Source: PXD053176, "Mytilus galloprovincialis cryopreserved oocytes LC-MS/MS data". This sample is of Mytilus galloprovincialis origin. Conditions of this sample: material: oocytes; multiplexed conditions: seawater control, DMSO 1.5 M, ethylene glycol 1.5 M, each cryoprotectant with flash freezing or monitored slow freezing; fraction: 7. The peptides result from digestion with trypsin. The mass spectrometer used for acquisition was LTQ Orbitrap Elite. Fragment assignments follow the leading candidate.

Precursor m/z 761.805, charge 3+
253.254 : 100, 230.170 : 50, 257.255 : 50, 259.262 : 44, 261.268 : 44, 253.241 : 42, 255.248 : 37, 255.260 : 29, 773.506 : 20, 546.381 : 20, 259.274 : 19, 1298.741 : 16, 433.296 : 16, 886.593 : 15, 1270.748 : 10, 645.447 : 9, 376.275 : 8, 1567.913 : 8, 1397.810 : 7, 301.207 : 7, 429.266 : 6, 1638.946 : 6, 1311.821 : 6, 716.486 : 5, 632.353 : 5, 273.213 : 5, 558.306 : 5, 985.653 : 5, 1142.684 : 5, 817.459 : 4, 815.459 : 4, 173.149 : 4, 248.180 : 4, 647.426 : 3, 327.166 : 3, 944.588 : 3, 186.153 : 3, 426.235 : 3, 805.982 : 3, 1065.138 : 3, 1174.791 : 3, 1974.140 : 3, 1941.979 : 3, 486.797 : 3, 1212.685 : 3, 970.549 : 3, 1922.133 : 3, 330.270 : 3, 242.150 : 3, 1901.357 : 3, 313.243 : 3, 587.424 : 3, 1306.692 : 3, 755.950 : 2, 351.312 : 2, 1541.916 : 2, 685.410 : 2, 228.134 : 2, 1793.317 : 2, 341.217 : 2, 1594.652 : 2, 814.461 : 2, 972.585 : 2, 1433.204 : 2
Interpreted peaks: {"y1 +K[TMT6plex]": 376.28, "y2 +G": 433.30, "y3 +I": 546.38, "y4 +V": 645.45, "y5 +A": 716.49, "y6 +G": 773.51, "y7 +L": 886.59, "y8 +V": 985.65, "y11 +PTQ": 1311.82, "b1 +[TMT6plex]-A": 301.21, "b2 +Q": 429.27, "b3 +E": 558.31, "b5 +GK[TMT6plex]": 972.59, "b5++": 486.80, "b8 +PTQ": 1298.74, "b9 +V": 1397.81, "b10++ +L": 755.95, "b11 +G": 1567.91, "b12 +A": 1638.95, "a1": 273.21, "a5": 944.59, "a8": 1270.75, "internal GAV": 228.13, "internal LGA": 242.15, "internal PTQ": 327.17, "internal QVL": 341.22, "internal PTQV": 426.24, "cleaved tag": 230.17}
Proposed peptide: [TMT6plex]-AQEGK[TMT6plex]PTQVLGAVIGK[TMT6plex]
Certainty: very strong, 99%
Elemental formula: C94[13C]12H182N23[15N]3O28
Monoisotopic mass: 2282.3931 Da
Share of listed intensity explained: 36%
Bond coverage: 12 of 15
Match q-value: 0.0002
From protein: COP9 signalosome complex subunit 6 (MGAL_10B013693, A0A8B6CPB5)
Residues: 50-65
Observed mass: 2282.393 Da
Residues whose order the peaks leave open: G4-K5, P6-Q8